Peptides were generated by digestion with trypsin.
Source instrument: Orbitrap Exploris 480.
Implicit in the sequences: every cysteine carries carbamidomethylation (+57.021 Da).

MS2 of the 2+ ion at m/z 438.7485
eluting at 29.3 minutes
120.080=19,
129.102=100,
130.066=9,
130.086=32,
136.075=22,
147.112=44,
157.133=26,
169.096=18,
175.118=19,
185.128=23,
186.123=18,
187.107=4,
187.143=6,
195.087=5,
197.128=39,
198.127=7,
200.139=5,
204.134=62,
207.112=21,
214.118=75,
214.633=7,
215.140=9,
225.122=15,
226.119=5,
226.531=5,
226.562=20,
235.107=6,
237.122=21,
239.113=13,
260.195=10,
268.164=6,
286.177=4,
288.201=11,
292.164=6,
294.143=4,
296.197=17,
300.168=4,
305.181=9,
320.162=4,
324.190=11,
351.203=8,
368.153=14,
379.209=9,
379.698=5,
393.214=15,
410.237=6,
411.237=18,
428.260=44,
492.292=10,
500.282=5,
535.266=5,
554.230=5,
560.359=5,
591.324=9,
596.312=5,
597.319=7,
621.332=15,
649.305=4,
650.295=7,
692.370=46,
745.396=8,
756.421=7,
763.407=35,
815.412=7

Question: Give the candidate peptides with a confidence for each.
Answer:
* IATYPGVR [very likely]

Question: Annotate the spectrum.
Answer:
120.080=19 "?",
129.102=100 "?",
130.066=9 "?",
130.086=32 "?",
136.075=22 "Imm-Y",
147.112=44 "?",
157.133=26 "a2",
169.096=18 "?",
175.118=19 "y1",
185.128=23 "b2",
186.123=18 "?",
187.107=4 "?",
187.143=6 "?",
195.087=5 "?",
197.128=39 "?",
198.127=7 "?",
200.139=5 "?",
204.134=62 "?",
207.112=21 "?",
214.118=75 "?",
214.633=7 "y4^2",
215.140=9 "?",
225.122=15 "?",
226.119=5 "?",
226.531=5 "?",
226.562=20 "?",
235.107=6 "?",
237.122=21 "?",
239.113=13 "?",
260.195=10 "?",
268.164=6 "b3-H2O",
286.177=4 "b3",
288.201=11 "?",
292.164=6 "?",
294.143=4 "?",
296.197=17 "?",
300.168=4 "?",
305.181=9 "?",
320.162=4 "?",
324.190=11 "?",
351.203=8 "?",
368.153=14 "?",
379.209=9 "?",
379.698=5 "?",
393.214=15 "?",
410.237=6 "?",
411.237=18 "y4-NH3",
428.260=44 "y4",
492.292=10 "?",
500.282=5 "?",
535.266=5 "?",
554.230=5 "?",
560.359=5 "?",
591.324=9 "y5",
596.312=5 "?",
597.319=7 "?",
621.332=15 "?",
649.305=4 "?",
650.295=7 "?",
692.370=46 "y6",
745.396=8 "y7-H2O",
756.421=7 "?",
763.407=35 "y7",
815.412=7 "?"
Another precursor seems to contribute: KELEGHELFGR (3+, m/z 438.90): y3 379.209, y4 492.292, y5 621.332, y7 815.412